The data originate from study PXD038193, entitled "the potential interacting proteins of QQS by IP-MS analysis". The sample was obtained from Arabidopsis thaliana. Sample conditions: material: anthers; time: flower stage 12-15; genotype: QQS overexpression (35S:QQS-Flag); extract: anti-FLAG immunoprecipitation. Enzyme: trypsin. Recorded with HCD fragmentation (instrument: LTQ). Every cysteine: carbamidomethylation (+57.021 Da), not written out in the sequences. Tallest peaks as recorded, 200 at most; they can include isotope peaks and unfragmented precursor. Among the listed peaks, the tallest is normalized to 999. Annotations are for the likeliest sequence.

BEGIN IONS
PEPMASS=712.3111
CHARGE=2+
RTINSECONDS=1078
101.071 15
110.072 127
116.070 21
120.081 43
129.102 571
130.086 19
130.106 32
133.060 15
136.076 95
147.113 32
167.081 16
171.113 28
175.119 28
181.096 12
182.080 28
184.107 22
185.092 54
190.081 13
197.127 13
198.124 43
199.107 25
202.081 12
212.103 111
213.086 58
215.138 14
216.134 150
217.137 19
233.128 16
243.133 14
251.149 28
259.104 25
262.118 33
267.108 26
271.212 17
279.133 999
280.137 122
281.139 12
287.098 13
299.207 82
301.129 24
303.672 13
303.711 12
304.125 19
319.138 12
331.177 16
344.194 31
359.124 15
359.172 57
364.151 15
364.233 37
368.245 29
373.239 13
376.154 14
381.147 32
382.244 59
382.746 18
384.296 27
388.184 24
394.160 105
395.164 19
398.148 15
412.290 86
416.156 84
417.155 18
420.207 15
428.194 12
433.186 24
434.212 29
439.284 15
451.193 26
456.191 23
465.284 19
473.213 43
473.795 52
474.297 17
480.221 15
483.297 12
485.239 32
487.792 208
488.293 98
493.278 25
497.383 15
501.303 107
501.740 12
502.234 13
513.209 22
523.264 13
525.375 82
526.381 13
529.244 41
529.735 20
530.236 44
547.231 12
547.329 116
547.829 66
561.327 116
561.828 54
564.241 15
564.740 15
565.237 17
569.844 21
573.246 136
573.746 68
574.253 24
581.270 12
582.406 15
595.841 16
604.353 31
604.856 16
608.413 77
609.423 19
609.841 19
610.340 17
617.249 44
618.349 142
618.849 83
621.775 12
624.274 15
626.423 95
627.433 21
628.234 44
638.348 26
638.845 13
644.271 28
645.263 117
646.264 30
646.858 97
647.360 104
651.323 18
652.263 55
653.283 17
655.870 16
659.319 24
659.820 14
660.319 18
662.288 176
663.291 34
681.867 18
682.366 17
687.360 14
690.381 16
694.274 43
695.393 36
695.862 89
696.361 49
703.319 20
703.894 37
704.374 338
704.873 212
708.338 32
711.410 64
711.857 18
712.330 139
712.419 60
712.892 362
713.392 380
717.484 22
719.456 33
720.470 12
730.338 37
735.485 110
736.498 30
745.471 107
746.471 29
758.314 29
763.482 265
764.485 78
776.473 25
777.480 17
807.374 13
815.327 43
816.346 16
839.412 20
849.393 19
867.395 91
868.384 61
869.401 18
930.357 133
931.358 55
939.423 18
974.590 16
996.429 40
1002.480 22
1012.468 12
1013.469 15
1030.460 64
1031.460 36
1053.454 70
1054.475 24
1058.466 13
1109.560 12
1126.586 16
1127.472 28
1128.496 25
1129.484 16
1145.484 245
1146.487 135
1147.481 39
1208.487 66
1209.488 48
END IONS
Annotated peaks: 110.07 (immonium H); 136.08 (immonium Y); 182.08 (y1); 198.12 (b2-H2O); 199.11 (b2-NH3); 216.13 (b2); 217.14 (b2 isotope); 279.13 (y2); 280.14 (y2 isotope); 281.14 (y2 2nd isotope); 287.10 (int(GDN)); 376.15 (y3-H2O); 388.18 (b4); 394.16 (y3); 395.16 (y3 isotope); 416.16 (int(HYD)); 417.16 (int(HYD) isotope); 480.22 (int(NDLH)); 513.21 (int(HYDP)); 529.24 (int(DLHY)); 564.24 (b10-H2O++); 564.74 (b10-NH3++); 565.24 (b10-NH3++ isotope); 573.25 (b10++); 573.75 (b10++ isotope); 617.25 (b6); 621.78 (b11++); 694.27 (y5); 730.34 (b7); 807.37 (y6); 849.39 (b8-H2O); 867.40 (b8); 1030.46 (b9); 1031.46 (b9 isotope); 1127.47 (b10-H2O); 1145.48 (b10); 1146.49 (b10 isotope); 1147.48 (b10 2nd isotope); 1208.49 (y10); 1209.49 (y10 isotope)
Putative IDs:
  SKGDNDLHYDPY [0.99]
Modifications: none
Formula: C62H86N16O23
Error: +1.7 ppm
Matched intensity: 28%
Backbone bonds with an ion: 8 of 11
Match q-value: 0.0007
Species: Arabidopsis thaliana
Order not fixed by the main ion series: S1-K2, G3-D4, N5-D6